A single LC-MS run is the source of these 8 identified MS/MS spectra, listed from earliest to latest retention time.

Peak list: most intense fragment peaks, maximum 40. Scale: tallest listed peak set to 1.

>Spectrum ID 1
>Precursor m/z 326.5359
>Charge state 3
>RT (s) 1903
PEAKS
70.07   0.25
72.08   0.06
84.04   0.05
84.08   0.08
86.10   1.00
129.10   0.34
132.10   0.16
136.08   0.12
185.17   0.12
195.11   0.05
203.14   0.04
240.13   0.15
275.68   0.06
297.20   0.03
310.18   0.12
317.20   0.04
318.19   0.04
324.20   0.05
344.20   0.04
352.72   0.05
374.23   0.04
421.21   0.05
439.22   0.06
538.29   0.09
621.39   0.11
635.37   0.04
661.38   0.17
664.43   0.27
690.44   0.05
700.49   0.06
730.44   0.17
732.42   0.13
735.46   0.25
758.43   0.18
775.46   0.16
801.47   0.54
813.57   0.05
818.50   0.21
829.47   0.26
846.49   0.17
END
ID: APRKPPQAL (confidence 90%)
Calculated monoisotopic mass: 976.5818 Da | Bond coverage: 4 of 8 | Observed mass: 976.586 Da | Order not shown by the fragments: A1-P5
Ion assignments:
immonium P 70.07
immonium Q-NH3 84.04
immonium K-NH3 84.08
immonium L/I 86.10
y1 132.10
y2 203.14
b5^2+ 275.68
b6^2+ 324.20
b7-NH3 758.43
b7 775.46
a8 818.50
b8-NH3 829.47
b8 846.49

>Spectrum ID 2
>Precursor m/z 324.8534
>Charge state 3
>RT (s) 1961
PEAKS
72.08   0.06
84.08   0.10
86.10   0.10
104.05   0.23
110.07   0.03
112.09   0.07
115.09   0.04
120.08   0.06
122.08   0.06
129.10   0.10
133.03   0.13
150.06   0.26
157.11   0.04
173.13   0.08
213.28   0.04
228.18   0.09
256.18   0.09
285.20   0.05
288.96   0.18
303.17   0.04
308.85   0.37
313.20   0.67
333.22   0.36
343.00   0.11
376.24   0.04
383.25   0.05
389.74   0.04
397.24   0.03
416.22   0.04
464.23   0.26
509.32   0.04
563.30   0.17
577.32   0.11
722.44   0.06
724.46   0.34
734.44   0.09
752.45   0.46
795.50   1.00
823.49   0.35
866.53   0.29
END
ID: RVGPVRSAM (confidence 99%)
Calculated monoisotopic mass: 971.5335 Da | Bond coverage: 7 of 8 | Observed mass: 971.538 Da | Order not shown by the fragments: R1-V2
Ion assignments:
immonium V 72.08
immonium M 104.05
immonium R-NH3 112.09
y1 150.06
a2 228.18
b2 256.18
a3 285.20
b3 313.20
b6^2+ 333.22
y4 464.23
b5 509.32
y5 563.30
a7 724.46
b7-H2O 734.44
b7 752.45
a8 795.50
b8 823.49

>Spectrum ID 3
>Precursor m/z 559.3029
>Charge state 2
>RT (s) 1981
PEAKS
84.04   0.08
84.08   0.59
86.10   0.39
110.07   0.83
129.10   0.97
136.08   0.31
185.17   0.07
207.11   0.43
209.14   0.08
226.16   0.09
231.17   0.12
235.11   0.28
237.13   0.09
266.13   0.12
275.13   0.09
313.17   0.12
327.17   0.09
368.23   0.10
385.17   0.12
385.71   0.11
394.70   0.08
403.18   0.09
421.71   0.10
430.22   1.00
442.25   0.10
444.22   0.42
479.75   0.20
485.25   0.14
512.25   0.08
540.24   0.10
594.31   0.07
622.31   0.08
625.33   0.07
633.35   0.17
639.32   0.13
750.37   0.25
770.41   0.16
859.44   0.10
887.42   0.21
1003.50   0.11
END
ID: AYIHHQHVL (confidence 99%)
Calculated monoisotopic mass: 1116.5829 Da | Bond coverage: 6 of 8 | Observed mass: 1116.591 Da | Order not shown by the fragments: A1-Y2, V8-L9
Ion assignments:
immonium Q-NH3 84.04
immonium L/I 86.10
immonium H 110.07
immonium Y 136.08
a2 207.11
internal HV-CO 209.14
y2 231.17
b2 235.11
internal HV 237.13
internal HQ 266.13
internal HH 275.13
y3 368.23
y6^2+ 385.71
internal HHQ 403.18
y7^2+ 442.25
b7^2+ 444.22
b4 485.25
internal HHQH 540.24
a5 594.31
b5 622.31
y5 633.35
b6 750.37
y6 770.41
a7 859.44
b7 887.42

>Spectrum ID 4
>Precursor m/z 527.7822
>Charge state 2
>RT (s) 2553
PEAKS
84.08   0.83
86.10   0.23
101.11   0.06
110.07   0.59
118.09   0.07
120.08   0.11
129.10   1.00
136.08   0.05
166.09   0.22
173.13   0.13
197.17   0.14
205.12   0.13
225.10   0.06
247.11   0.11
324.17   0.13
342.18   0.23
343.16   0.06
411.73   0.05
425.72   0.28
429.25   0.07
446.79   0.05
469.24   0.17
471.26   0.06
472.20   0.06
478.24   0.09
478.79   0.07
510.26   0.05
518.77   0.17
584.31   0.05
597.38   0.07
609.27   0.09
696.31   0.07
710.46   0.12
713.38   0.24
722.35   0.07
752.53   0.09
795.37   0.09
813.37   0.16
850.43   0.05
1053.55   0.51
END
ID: KINDLEHSV (confidence 99%)
Calculated monoisotopic mass: 1053.5455 Da | Bond coverage: 5 of 8 | Observed mass: 1053.550 Da | Order not shown by the fragments: K1-I2, N3-D4, L5-E6
Ion assignments:
immonium K-NH3 84.08
immonium L/I 86.10
a1 101.11
immonium H 110.07
y1 118.09
y2 205.12
y3-H2O 324.17
y3 342.18
internal IND 343.16
b7^2+ 425.72
b8^2+ 469.24
b4 471.26
internal NDLE 472.20
precursor-H2O^2+ 518.77
b6 713.38
y7-H2O 795.37
y7 813.37

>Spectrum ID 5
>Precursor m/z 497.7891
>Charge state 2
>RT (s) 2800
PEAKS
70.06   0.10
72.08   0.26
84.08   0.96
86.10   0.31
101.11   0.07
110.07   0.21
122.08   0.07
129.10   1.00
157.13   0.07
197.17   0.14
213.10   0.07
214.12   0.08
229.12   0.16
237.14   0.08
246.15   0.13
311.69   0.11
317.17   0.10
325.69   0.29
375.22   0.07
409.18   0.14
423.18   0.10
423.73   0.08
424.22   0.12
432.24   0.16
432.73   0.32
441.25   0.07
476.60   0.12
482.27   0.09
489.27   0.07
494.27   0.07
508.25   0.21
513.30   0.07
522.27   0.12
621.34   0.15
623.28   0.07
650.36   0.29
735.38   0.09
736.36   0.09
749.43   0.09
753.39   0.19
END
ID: KLAEAHVNL (confidence 99%)
Calculated monoisotopic mass: 993.5607 Da | Bond coverage: 5 of 8 | Observed mass: 993.564 Da | Order not shown by the fragments: K1-L2, A3-A5
Ion assignments:
immonium V 72.08
immonium K-NH3 84.08
immonium L/I 86.10
a1 101.11
immonium H 110.07
internal VN 214.12
y2-NH3 229.12
internal HV 237.14
y2 246.15
b6-NH3^2+ 317.17
b6^2+ 325.69
b7^2+ 375.22
internal AEAH 409.18
b8-NH3^2+ 423.73
b8^2+ 432.24
y4 482.27
precursor-NH3^2+ 489.27
b5 513.30
b6 650.36
y7-H2O 735.38
y7-NH3 736.36
b7 749.43
y7 753.39

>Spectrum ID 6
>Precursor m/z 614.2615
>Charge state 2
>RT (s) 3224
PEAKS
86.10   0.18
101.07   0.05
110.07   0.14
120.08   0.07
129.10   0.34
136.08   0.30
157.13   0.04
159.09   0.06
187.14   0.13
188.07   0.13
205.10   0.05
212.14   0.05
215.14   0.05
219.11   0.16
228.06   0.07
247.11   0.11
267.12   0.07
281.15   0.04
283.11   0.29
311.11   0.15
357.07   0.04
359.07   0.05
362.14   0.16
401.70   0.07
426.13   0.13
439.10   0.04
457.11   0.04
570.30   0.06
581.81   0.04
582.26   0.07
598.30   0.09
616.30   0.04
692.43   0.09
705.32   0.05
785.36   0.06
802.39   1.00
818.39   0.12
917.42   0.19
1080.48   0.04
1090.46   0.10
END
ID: M[Oxidation]YDPTRNEW (confidence 99%)
Calculated monoisotopic mass: 1226.5026 Da | Bond coverage: 5 of 8 | Observed mass: 1226.508 Da | Order not shown by the fragments: T5-E8
Ion assignments:
immonium Y 136.08
immonium W 159.09
y1 205.10
b2-CH4SO 247.11
a2 283.11
b2 311.11
b3-CH4SO 362.14
y6^2+ 401.70
b3 426.13
precursor-CH4SO^2+ 582.26
internal PTRNE 598.30
y5 705.32
y6-NH3 785.36
y6 802.39
y7 917.42
y8 1080.48

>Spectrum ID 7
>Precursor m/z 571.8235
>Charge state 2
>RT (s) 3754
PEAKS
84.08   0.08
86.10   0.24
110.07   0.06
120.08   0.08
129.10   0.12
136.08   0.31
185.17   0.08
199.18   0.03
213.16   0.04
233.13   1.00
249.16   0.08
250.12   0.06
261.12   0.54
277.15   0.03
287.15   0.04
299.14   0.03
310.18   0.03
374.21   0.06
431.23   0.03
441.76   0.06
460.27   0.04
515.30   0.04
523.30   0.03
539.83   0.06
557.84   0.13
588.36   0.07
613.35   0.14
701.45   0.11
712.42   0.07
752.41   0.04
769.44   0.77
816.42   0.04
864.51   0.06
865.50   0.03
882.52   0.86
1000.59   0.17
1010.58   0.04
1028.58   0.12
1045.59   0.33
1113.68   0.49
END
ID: PYLGVFRKY (confidence 99%)
Calculated monoisotopic mass: 1141.6284 Da | Bond coverage: 6 of 8 | Observed mass: 1141.632 Da | Order not shown by the fragments: F6-R7, K8-Y9
Ion assignments:
immonium K-NH3 84.08
immonium L/I 86.10
immonium F 120.08
immonium Y 136.08
a2 233.13
internal YL-CO 249.16
b2 261.12
internal YL 277.15
y2 310.18
b3 374.21
b4 431.23
y7^2+ 441.76
internal GVFR 460.27
y8^2+ 523.30
y4 613.35
y5 712.42
y6-NH3 752.41
y6 769.44
y7-NH3 865.50
y7 882.52
y8 1045.59

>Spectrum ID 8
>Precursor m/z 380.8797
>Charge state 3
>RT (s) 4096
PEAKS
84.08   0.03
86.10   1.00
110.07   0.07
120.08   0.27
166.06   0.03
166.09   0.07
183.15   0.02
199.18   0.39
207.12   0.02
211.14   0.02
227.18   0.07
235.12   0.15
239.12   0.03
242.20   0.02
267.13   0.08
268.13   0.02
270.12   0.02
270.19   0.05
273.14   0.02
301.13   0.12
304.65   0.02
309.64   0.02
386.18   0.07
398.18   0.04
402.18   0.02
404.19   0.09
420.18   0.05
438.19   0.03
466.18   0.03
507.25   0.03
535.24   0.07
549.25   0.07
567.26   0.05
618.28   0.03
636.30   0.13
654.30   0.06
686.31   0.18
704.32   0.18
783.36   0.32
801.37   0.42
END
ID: LILPHYHTF (confidence 99%)
Calculated monoisotopic mass: 1139.6128 Da | Bond coverage: 7 of 8 | Observed mass: 1139.617 Da | Order not shown by the fragments: none
Ion assignments:
immonium L/I 86.10
immonium H 110.07
immonium F 120.08
y1 166.09
internal LP-CO 183.15
a2 199.18
internal PH-CO 207.12
internal LP 211.14
b2 227.18
internal PH 235.12
internal HT 239.12
y2 267.13
internal HY-CO 273.14
internal HY 301.13
y3-H2O 386.18
internal PHY 398.18
internal YHT 402.18
y3 404.19
internal HYH 438.19
internal PHYH 535.24
y4-H2O 549.25
y4 567.26
y5-H2O 686.31
y5 704.32
y6-H2O 783.36
y6 801.37

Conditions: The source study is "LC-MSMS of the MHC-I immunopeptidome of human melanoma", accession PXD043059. Organism: Homo sapiens. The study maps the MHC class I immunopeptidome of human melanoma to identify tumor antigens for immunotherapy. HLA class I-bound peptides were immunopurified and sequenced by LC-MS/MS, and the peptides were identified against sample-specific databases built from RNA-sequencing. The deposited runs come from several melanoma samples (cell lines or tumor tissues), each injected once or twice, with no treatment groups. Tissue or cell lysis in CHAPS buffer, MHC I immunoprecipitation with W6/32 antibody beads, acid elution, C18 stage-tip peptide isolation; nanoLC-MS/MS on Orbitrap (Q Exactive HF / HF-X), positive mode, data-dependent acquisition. The sample: extract: MHC class I immunoprecipitated peptides. Enzyme: none (no digestion step).